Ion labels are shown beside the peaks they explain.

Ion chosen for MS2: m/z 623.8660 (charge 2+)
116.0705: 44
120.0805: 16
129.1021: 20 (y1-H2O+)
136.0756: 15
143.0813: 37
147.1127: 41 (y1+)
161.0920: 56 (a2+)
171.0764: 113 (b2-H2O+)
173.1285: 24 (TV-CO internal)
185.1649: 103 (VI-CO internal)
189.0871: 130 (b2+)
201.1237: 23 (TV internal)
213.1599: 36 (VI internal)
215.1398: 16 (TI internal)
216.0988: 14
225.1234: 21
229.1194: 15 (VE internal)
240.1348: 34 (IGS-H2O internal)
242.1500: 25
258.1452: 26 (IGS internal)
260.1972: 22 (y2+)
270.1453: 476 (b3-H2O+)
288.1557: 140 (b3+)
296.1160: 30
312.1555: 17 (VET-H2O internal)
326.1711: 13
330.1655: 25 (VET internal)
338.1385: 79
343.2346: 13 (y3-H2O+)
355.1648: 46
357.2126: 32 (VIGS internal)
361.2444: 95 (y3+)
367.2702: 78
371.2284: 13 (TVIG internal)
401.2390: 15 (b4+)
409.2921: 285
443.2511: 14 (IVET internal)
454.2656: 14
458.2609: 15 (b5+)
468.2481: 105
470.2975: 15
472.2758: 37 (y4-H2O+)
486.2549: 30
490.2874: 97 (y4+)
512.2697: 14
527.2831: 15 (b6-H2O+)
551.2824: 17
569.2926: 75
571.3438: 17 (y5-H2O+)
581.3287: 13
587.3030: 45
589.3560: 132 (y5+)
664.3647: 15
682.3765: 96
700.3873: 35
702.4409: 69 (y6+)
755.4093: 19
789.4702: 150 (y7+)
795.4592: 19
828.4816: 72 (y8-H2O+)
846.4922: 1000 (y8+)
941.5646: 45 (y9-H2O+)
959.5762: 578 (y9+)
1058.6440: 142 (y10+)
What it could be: {"STVIGSIVETIK": "99%"}
Mods: none; Theoretical neutral mass: 1245.7180 Da; Backbone bonds with an ion: 10 of 11

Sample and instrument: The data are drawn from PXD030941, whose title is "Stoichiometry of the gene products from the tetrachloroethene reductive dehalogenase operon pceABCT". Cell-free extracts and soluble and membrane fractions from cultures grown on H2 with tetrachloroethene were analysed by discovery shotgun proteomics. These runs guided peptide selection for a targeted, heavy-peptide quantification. Cleavage enzyme: trypsin. Spectra from Orbitrap Exploris 480.